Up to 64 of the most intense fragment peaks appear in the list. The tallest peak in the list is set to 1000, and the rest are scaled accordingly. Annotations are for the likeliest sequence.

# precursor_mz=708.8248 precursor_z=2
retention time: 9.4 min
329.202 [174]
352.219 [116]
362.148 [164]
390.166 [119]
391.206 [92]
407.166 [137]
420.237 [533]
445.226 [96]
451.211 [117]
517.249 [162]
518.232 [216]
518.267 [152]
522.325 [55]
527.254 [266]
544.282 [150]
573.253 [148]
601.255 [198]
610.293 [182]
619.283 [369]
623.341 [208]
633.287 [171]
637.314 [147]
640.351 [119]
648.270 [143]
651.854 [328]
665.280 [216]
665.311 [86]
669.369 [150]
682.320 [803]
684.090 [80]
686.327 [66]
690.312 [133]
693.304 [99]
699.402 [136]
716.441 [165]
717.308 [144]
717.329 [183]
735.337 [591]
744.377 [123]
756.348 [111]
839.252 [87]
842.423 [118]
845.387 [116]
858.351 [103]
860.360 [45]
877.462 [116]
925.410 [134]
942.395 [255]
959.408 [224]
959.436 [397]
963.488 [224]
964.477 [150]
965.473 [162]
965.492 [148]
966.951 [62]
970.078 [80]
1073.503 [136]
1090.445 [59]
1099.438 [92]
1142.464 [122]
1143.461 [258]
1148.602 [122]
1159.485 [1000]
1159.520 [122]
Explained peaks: 682.32 is y6; 845.39 is y7; 959.41 is y8; 1159.49 is y10; 735.34 is b6; 517.25 is y5-H2O; 518.23 is y5-NH3; 665.28 is y6-NH3; 942.40 is y8-NH3; 1142.46 is y10-NH3; 717.33 is b6-H2O
Match: [+57.0215]-SLAENYFDSTGR 35%; SLAE[+57.0215]NYFDSTGR 5%
Positional isomers that this scan does not fully resolve.
Precursor neutral mass: 1415.635 Da

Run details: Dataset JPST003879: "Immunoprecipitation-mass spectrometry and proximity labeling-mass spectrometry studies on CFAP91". Organism of origin: Mus musculus. Sample details: method: nanoLC-MS/MS, timsTOF Pro. The protein sample was treated with trypsin for digestion.